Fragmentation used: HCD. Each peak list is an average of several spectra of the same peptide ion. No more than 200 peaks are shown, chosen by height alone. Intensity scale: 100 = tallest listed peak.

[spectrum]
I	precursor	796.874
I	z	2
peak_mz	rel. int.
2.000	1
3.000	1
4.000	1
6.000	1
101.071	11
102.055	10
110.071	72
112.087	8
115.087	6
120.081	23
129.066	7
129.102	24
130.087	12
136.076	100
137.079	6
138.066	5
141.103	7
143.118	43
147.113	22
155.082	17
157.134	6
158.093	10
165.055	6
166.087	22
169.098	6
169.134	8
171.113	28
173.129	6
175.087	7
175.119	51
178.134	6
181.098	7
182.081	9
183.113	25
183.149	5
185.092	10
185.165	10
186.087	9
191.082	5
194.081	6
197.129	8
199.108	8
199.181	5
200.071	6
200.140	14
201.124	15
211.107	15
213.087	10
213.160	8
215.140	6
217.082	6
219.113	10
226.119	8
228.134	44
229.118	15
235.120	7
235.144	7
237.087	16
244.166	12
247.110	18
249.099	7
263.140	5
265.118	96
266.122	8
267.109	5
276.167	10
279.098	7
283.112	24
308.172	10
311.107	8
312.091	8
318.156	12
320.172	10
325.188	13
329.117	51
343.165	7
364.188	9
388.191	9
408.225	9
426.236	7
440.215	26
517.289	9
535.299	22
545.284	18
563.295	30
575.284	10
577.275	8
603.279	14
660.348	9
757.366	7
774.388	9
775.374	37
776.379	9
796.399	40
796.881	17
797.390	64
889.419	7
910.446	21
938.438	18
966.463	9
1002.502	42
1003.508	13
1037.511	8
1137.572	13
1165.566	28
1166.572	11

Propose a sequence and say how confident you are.
  LNPTHPNIDYVM[+15.9949]Y: 99%

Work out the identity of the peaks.
110.071 = immonium H, 136.076 = immonium Y, 137.079 = immonium Y isotope, 182.081 = y1+, 200.140 = a2+, 211.107 = b2-NH3+, 228.134 = b2+, 265.118 = y2-CH4SO+, 266.122 = y2-CH4SO+ isotope, 311.107 = y2-H2O+, 325.188 = b3+, 329.117 = y2+, 343.165 = int(NID), 364.188 = y3-CH4SO+, 408.225 = b4-H2O+, 426.236 = b4+, 440.215 = int(PNID), 535.299 = a5+, 545.284 = b5-H2O+, 563.295 = b5+, 603.279 = int(PNIDY), 660.348 = b6+, 757.366 = b7-NH3+, 774.388 = b7+, 796.881 = prec++, 966.463 = y8-CH4SO+, 1002.502 = b9+, 1003.508 = b9+ isotope, 1137.572 = a10+, 1165.566 = b10+, 1166.572 = b10+ isotope

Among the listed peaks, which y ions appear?
y1 and y2.

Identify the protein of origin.
Outer membrane protein assembly factor BamD (bamD, P0AC02), residues 98 to 110.

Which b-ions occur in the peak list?
b2, b3, b4, b5, b6, b7, b9 and b10.

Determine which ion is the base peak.
The m/z 136.076 peak is immonium Y, meaning the immonium ion of tyrosine.